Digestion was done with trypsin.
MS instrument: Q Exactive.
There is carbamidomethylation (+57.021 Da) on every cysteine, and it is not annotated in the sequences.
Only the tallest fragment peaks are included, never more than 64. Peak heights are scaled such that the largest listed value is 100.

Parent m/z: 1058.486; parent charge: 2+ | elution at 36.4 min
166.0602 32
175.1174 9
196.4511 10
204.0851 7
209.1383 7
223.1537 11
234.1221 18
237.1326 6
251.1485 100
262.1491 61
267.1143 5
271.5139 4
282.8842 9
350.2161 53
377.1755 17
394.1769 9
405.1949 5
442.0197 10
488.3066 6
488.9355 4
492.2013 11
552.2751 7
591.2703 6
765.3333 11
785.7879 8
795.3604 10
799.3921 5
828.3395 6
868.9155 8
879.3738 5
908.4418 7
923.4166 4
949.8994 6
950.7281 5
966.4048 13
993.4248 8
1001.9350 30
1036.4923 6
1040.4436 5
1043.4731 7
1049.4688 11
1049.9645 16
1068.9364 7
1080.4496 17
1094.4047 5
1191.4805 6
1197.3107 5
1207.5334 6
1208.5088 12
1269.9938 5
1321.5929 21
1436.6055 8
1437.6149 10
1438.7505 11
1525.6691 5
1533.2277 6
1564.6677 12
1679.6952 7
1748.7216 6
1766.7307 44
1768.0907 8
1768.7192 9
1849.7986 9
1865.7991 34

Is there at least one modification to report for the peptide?
None to report.

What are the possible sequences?
1. IHVSDQDLQNSNSSVDDSR | 0.90

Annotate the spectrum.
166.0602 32 unknown
175.1174 9 y(1)
196.4511 10 unknown
204.0851 7 unknown
209.1383 7 internal HV-CO
223.1537 11 a(2)
234.1221 18 unknown
237.1326 6 internal HV
251.1485 100 b(2)
262.1491 61 y(2)
267.1143 5 unknown
271.5139 4 unknown
282.8842 9 unknown
350.2161 53 b(3)
377.1755 17 y(3)
394.1769 9 unknown
405.1949 5 unknown
442.0197 10 unknown
488.3066 6 unknown
488.9355 4 unknown
492.2013 11 y(4)
552.2751 7 b(5)
591.2703 6 y(5)
765.3333 11 y(7)
785.7879 8 unknown
795.3604 10 b(7)
799.3921 5 unknown
828.3395 6 unknown
868.9155 8 unknown
879.3738 5 y(8)
908.4418 7 b(8)
923.4166 4 unknown
949.8994 6 unknown
950.7281 5 unknown
966.4048 13 y(9)
993.4248 8 y(18)-NH3(2+)
1001.9350 30 y(18)(2+)
1036.4923 6 b(9)
1040.4436 5 unknown
1043.4731 7 unknown
1049.4688 11 precursor-H2O(2+)
1049.9645 16 precursor-NH3(2+)
1068.9364 7 unknown
1080.4496 17 y(10)
1094.4047 5 unknown
1191.4805 6 y(11)-NH3
1197.3107 5 unknown
1207.5334 6 unknown
1208.5088 12 y(11)
1269.9938 5 unknown
1321.5929 21 y(12)
1436.6055 8 y(13)
1437.6149 10 y(13) 13C
1438.7505 11 unknown
1525.6691 5 b(14)
1533.2277 6 unknown
1564.6677 12 y(14)
1679.6952 7 y(15)
1748.7216 6 y(16)-H2O
1766.7307 44 y(16)
1768.0907 8 unknown
1768.7192 9 unknown
1849.7986 9 unknown
1865.7991 34 y(17)

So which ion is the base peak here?
You are looking at b(2) at m/z 251.1485, which corresponds to the first 2 residues (IH), charge 1+.